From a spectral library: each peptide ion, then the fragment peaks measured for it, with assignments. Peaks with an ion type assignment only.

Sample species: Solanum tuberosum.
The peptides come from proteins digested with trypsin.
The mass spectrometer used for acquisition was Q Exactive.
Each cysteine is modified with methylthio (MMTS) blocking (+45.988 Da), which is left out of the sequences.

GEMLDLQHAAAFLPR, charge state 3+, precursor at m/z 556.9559
101.072 (190) <imm. Q>
104.054 (999) <imm. M>
110.073 (576) <imm. H>
120.082 (310) <imm. F>
159.077 (778) <a2>
175.118 (146) <y1>
242.149 (81) <internal LQ>
255.146 (213) <y2-NH3>
280.140 (36) <internal HAA>
360.161 (273) <internal MLD>
379.208 (46) <internal LQH>
385.252 (133) <y3>
441.751 (174) <y8^2>
473.245 (32) <internal MLDL>
494.239 (77) <internal DLQH>
532.325 (186) <y4>
562.320 (51) <y10^2>
603.361 (294) <y5>
611.329 (53) <y11-NH3^2>
619.836 (133) <y11^2>
674.398 (577) <y6>
676.373 (75) <y12^2>
741.899 (51) <y13^2>
745.435 (712) <y7>
882.495 (556) <y8>
993.525 (40) <y9-NH3>
1010.553 (129) <y9>
Certainty: very high

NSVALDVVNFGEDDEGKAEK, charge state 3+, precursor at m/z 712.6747
102.056 (115) <imm. E>
120.082 (502) <imm. F>
147.112 (433) <y1>
174.088 (728) <a2>
184.074 (311) <b2-H2O>
202.083 (900) <b2>
258.145 (213) <y2-H2O>
273.154 (124) <a3>
276.156 (108) <y2>
283.140 (657) <b3-H2O>
300.155 (999) <internal ALD>
301.150 (734) <b3>
328.187 (284) <internal LDV>
347.193 (249) <y3>
372.188 (179) <b4>
428.216 (117) <internal DVVN>
532.310 (225) <y5>
612.771 (86) <y11^2>
661.356 (222) <y6>
669.792 (107) <y12^2>
719.326 (107) <y13^2>
776.379 (184) <y7>
891.406 (200) <y8>
918.438 (108) <y17^2>
1020.449 (111) <y9>
1077.469 (675) <y10>
1224.538 (316) <y11>
1321.561 (107) <y12-NH3>
1338.581 (429) <y12>
1437.649 (181) <y13>
Certainty: very high

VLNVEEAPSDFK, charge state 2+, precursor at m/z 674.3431
102.056 (68) <imm. E>
120.082 (158) <imm. F>
147.112 (204) <y1>
213.158 (696) <b2>
276.172 (41) <y2-H2O>
294.182 (436) <y2>
300.119 (362) <internal PSD>
327.203 (644) <b3>
330.129 (72) <internal EEA>
343.160 (114) <internal NVE>
409.210 (108) <y3>
447.188 (128) <internal PSDF>
496.244 (72) <y4>
575.284 (126) <y5-H2O>
593.293 (999) <y5>
646.314 (50) <y6-H2O>
664.329 (428) <y6>
775.360 (107) <y7-H2O>
793.373 (302) <y7>
904.406 (162) <y8-H2O>
922.416 (588) <y8>
1021.486 (209) <y9>
1118.506 (69) <y10-NH3>
1135.527 (236) <y10>
Certainty: very high

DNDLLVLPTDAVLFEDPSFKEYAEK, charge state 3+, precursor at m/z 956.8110
120.082 (66) <imm. F>
136.076 (38) <imm. Y>
147.112 (67) <y1>
202.081 (30) <a2>
230.079 (282) <b2>
258.141 (59) <y2-H2O>
276.151 (35) <y2>
314.137 (252) <internal PTD>
345.105 (999) <b3>
347.193 (61) <y3>
385.172 (329) <internal PTDA>
427.219 (41) <internal LPTD>
430.195 (113) <a4>
440.173 (35) <b4-H2O>
456.246 (121) <internal NDLL>
458.189 (328) <b4>
484.241 (268) <internal PTDAV>
510.255 (75) <y4>
543.277 (49) <a5>
554.250 (91) <b5-NH3>
571.273 (146) <b5>
597.324 (199) <internal PTDAVL>
639.297 (46) <y5>
653.311 (44) <b6-NH3>
670.340 (56) <b6>
767.391 (39) <y6>
1043.503 (80) <y18^2>
1098.546 (270) <y9>
1100.042 (33) <y19^2>
1213.573 (58) <y10>
1342.613 (57) <y11>
1489.682 (87) <y12>
1602.766 (78) <y13>
Certainty: very high

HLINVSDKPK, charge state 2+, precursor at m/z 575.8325
110.073 (999) <imm. H>
129.103 (674) <y1-H2O>
147.113 (184) <y1>
214.119 (67) <internal NV>
223.155 (904) <a2>
228.135 (145) <internal IN>
244.162 (619) <y2>
251.151 (893) <b2>
327.203 (67) <internal INV>
331.162 (94) <internal SDK>
336.239 (13) <a3>
341.216 (75) <internal LIN>
346.224 (277) <b3-H2O>
354.247 (24) <y3-H2O>
364.235 (128) <b3>
372.260 (188) <y3>
414.235 (25) <internal INVS>
416.178 (46) <internal NVSD>
478.278 (86) <b4>
487.288 (34) <y4>
566.826 (25) <precursor-H2O^2>
646.366 (21) <b6-H2O>
664.375 (29) <b6>
673.386 (47) <y6>
779.403 (100) <b7>
787.430 (177) <y7>
882.500 (44) <y8-H2O>
900.515 (460) <y8>
907.499 (65) <b8>
1013.599 (165) <y9>
Certainty: very high

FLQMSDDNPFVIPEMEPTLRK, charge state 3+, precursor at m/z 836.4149
101.072 (498) <imm. Q>
102.054 (79) <imm. E>
104.054 (63) <imm. M>
120.082 (999) <imm. F>
147.111 (126) <y1>
233.161 (589) <a2>
344.196 (185) <internal PFV>
358.145 (44) <internal PEM>
389.219 (215) <b3>
550.793 (284) <y9^2>
607.337 (46) <y10^2>
614.394 (301) <y5>
743.445 (69) <y6>
874.481 (150) <y7>
934.358 (62) <b8-NH3>
951.384 (135) <b8>
1003.524 (64) <y8>
1100.577 (866) <y9>
1213.661 (177) <y10>
1312.726 (52) <y11>
Certainty: very high